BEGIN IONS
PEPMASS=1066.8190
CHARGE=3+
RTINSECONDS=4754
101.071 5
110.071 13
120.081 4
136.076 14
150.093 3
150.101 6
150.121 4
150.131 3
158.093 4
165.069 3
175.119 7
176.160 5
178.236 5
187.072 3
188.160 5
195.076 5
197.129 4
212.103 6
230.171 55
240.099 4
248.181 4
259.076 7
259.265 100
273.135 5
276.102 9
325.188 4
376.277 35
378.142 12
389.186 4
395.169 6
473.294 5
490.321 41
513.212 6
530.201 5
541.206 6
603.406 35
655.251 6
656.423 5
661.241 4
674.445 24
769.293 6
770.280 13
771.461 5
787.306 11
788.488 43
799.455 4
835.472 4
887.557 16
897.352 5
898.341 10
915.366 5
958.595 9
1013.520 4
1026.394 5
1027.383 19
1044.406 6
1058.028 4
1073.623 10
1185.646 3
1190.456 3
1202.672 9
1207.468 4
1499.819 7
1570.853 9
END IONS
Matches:
1. QEHYNDQEYSDAQM[+15.9949]QLEDAVNALNK[+229.1629] (prob. 99%)
PTMs: oxidation on M14 and a TMT 6/10/11-plex tag on K25
Mass error: -1.8 ppm
Matched intensity: 67%
From protein: Uncharacterized protein YtzC (ytzC, O32073)
Location: 31-55
Order taken from the database: Q1-H3, Y4-D6, S10-L16
Fragment matches:
- a1, 101.071
- H immonium, 110.071
- Y immonium, 136.076
- int(DA), 187.072
- tag ion, 230.171
- b2-H2O, 240.099
- int(QM[+15.9949]), 276.102
- y1, 376.277
- b3-NH3, 378.142
- int(M[+15.9949]QL), 389.186
- b3, 395.169
- y2-NH3, 473.294
- y2, 490.321
- int(HYND), 530.201
- b4-NH3, 541.206
- y3, 603.406
- b5-NH3, 655.251
- y4, 674.445
- b6-H2O, 769.293
- b6-NH3, 770.280
- y5-NH3, 771.461
- b6, 787.306
- y5, 788.488
- y6, 887.557
- b7-H2O, 897.352
- b7-NH3, 898.341
- b7, 915.366
- y7, 958.595
- b8-H2O, 1026.394
- b8-NH3, 1027.383
- b8, 1044.406
- y8, 1073.623
- y9-NH3, 1185.646
- b9-NH3, 1190.456
- y9, 1202.672
- b9, 1207.468

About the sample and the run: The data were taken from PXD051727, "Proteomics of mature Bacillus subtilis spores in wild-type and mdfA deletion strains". The sample was taken from Bacillus subtilis PY79. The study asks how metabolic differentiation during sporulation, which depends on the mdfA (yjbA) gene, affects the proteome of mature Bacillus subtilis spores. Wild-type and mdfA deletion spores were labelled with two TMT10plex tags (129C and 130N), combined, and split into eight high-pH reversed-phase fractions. Recorded for this sample: strain: PY79; material: mature spores; extract: high pH reversed-phase peptide fraction; fraction: 1. Protease used: trypsin. Source instrument: Orbitrap Fusion.